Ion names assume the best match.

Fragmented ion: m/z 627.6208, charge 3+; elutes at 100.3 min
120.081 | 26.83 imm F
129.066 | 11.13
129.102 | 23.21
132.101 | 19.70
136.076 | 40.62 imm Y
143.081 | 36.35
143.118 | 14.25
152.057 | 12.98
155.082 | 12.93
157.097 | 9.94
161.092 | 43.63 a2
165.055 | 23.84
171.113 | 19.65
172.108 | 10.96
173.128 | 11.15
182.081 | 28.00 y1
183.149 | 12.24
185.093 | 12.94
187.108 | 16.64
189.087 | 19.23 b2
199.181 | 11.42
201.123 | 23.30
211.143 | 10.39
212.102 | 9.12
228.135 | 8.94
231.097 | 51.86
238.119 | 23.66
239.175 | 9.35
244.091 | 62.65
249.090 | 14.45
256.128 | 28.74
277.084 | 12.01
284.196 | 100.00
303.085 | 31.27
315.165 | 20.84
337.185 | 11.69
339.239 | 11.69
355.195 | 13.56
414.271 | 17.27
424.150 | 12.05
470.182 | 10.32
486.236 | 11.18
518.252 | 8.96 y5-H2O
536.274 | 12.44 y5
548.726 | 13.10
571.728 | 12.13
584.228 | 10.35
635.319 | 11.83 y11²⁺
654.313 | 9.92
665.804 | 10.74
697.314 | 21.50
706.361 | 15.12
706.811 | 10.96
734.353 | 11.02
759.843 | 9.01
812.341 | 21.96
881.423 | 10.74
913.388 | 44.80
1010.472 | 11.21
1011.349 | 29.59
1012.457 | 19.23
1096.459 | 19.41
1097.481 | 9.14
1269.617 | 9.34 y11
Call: STM(+15.99)EFPLDRDHPGTVY, probability 60%
Measured neutral mass: 1879.841 Da

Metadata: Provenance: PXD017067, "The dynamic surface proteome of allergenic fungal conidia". The study profiles surface-exposed and secreted proteins of allergenic fungal conidia by trypsin shaving, comparing the Aspergillus fumigatus surface proteome across growth temperatures and germination stages, and extends the comparison to Alternaria alternata, Penicillium rubens and Cladosporium herbarum. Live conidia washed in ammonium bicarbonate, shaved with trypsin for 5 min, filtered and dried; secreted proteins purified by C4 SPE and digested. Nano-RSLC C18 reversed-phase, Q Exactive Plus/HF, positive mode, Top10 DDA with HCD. Sample details: strain: CEA10; material: resting conidia. The proteins underwent trypsin digestion.